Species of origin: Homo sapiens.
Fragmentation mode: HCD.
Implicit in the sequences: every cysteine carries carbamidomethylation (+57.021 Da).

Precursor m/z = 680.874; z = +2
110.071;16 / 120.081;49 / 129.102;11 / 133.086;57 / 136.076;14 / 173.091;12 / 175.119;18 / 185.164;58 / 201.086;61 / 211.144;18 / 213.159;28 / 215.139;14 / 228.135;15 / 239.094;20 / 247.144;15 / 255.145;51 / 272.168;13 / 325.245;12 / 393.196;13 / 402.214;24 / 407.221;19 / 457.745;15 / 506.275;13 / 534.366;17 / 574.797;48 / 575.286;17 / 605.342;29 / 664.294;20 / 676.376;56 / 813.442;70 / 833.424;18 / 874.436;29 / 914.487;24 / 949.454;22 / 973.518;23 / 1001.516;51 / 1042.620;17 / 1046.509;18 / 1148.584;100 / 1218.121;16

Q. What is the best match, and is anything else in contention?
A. LVFSTHAVISMR
Est. probability: 99%

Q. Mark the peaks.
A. 110.071: immonium H, 120.081: immonium F, 175.119: y1, 185.164: a2, 213.159: b2, 247.144: int(VF), 407.221: y7²⁺, 457.745: y8²⁺, 506.275: y4, 574.797: y10²⁺, 605.342: y5, 676.376: y6, 813.442: y7, 914.487: y8, 1001.516: y9, 1148.584: y10

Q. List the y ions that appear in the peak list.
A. y1, y4, y5, y6, y7, y8, y9 and y10.